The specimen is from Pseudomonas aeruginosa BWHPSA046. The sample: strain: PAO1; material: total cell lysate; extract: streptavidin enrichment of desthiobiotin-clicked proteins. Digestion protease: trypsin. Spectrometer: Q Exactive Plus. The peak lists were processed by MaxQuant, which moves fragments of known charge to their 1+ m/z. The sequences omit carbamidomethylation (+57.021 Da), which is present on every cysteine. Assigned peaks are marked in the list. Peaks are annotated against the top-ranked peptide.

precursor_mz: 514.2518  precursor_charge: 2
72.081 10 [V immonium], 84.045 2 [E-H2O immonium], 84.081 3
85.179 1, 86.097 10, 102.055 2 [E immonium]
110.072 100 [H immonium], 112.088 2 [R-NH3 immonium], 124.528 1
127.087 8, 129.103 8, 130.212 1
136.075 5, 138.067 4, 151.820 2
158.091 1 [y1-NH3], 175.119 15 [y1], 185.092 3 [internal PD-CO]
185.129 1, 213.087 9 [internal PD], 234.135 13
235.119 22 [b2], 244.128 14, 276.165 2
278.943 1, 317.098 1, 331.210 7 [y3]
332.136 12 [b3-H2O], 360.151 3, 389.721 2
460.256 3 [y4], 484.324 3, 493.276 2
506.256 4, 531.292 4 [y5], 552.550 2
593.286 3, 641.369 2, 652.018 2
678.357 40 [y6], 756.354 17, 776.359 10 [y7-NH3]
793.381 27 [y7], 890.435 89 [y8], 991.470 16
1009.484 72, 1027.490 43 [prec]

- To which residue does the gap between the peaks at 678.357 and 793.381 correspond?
  It works out to 115.024, which fits aspartate (D) (residue mass 115.027).

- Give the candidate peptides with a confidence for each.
    HPDFAEGVR (99%)

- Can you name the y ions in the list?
  y1, y3, y4, y5, y6, y7 and y8.

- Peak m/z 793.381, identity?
  The ion at m/z 793.381 is y7, corresponding to the last 7 residues (DFAEGVR), charge 1+.